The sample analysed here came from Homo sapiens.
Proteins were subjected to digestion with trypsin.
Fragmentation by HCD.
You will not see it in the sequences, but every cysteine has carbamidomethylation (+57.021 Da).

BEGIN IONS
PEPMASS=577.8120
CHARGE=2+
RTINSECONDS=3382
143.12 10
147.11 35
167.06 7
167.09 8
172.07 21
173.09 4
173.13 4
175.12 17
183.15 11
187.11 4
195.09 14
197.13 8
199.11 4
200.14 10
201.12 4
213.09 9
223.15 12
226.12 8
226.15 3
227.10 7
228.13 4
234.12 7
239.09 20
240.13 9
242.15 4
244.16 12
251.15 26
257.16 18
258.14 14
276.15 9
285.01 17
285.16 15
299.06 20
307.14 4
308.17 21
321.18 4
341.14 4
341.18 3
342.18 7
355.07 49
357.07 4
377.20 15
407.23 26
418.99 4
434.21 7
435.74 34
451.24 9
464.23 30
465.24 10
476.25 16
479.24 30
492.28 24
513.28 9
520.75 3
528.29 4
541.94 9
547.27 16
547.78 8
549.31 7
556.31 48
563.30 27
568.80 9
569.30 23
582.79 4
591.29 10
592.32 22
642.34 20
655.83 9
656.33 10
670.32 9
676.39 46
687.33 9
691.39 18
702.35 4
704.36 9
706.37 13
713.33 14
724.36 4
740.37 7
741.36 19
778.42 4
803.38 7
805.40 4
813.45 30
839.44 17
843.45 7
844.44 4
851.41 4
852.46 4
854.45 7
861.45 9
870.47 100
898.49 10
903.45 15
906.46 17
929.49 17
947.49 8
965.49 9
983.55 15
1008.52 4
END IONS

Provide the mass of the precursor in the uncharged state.
The neutral mass is 1153.609 Da, from (m/z − 1.00728) × 2.

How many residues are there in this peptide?
It contains 11 residues.

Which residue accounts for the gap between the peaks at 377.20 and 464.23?
It works out to 87.03, which fits serine (S) (residue mass 87.03).

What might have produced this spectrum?
[Carbamyl]-GAIGHIVSTEK
Reliability: 99%
Competing matches: none in contention

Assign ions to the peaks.
870.47: y8 | 676.39: y6 | 147.11: y1 | 435.74: y8++ | 479.24: b5 | 813.45: y7 | 464.23: y4 | 563.30: y5 | 407.23: y7++ | 251.15: HI internal | 492.28: y9++ | 569.30: p-NH3++ | 592.32: b6 | 172.07: b2 | 308.17: IGH internal | 257.16: a3 | 691.39: b7 | 285.16: b3 | 983.55: y9 | 377.20: y3 | 195.09: GH internal | 258.14: y2-H2O | 223.15: HI-CO internal | 861.45: b9-H2O | 276.15: y2 | 451.24: a5 | 568.80: p-H2O++ | 167.09: GH-CO internal | 342.18: b4 | 187.11: VS internal | 242.15: AIG internal | 852.46: y8-H2O | 1008.52: b10 | 778.42: b8

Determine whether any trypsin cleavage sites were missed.
Zero.

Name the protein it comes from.
WD repeat- and FYVE domain-containing protein 4 (WDFY4, Q6ZS81), residues 2875 to 2885.

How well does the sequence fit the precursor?
We calculate m/z 577.8118, so the error is +0.3 ppm.